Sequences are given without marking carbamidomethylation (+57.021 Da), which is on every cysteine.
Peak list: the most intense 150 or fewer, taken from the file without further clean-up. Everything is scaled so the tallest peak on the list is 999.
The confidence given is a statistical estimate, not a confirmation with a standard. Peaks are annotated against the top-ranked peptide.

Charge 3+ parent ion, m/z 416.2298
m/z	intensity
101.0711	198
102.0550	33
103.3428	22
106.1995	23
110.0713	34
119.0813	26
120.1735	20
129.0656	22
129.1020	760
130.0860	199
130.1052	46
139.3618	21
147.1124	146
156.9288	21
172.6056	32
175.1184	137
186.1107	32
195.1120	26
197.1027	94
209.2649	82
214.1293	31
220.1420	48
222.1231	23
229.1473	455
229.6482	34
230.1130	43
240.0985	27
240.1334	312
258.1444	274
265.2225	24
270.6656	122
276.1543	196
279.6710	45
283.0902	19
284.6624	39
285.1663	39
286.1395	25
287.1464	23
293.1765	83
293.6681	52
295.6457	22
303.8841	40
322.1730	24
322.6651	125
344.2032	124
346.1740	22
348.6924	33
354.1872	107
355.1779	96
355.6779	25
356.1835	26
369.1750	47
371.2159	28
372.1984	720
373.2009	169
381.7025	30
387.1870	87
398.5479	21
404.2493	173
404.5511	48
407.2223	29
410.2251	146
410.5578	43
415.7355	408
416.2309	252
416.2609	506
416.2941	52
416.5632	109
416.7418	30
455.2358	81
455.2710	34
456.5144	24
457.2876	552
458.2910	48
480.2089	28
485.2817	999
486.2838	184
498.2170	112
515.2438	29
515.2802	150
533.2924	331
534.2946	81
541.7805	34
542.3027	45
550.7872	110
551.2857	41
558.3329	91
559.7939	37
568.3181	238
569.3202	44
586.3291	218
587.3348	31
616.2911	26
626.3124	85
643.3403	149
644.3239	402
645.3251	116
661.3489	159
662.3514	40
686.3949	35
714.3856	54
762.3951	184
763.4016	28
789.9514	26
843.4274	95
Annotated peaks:
mz,ion
485.2817,b5
129.1020,y1-H2O
372.1984,b4
457.2876,a5
644.3239,y5-NH3
533.2924,y4
258.1444,y2-H2O
416.2309,p^3
568.3181,b6-H2O
586.3291,b6
130.0860,y1-NH3
101.0711,immonium Q
276.1543,y2
486.2838,b5 isotope
762.3951,y6
404.2493,y3
373.2009,b4 isotope
661.3489,y5
515.2802,y4-H2O
643.3403,y5-H2O
410.2251,p-H2O^3
147.1124,y1
322.6651,y5-NH3^2
344.2032,a4
645.3251,y5-NH3 isotope
550.7872,b10^2
416.5632,p^3 isotope
354.1872,b4-H2O
843.4274,b8
197.1027,b2-NH3
558.3329,a6
387.1870,EKE internal
534.2946,y4 isotope
714.3856,b7
293.6681,b6^2
458.2910,a5 isotope
369.1750,EKE-H2O internal
130.1052,y1-H2O isotope
569.3202,b6-H2O isotope
410.5578,p-H2O^3 isotope
230.1130,TQ internal
551.2857,b10^2 isotope
662.3514,y5 isotope
285.1663,b3
284.6624,b6-H2O^2
686.3949,a7
541.7805,b10-H2O^2
348.6924,b7-H2O^2
102.0550,immonium E
214.1293,b2
587.3348,b6 isotope
381.7025,y6^2
515.2438,QEKE internal
763.4016,y6 isotope
322.1730,y5-H2O^2
Possible peptides: {"GRASLTQEKEK": "firm, 99%"}
Molecular formula: C51H91N17O19 | Calculated monoisotopic mass: 1245.6677 Da | Intensity explained: 71% | Cleavages seen: 9 of 10 | Observed mass: 1245.668 Da | Order not shown by the fragments: G1-R2

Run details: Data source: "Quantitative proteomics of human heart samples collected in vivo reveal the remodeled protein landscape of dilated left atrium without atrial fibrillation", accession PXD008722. Sampled organism(s): Homo sapiens. Protein digestion was performed with trypsin. Spectra were acquired by HCD fragmentation; the instrument was Q Exactive.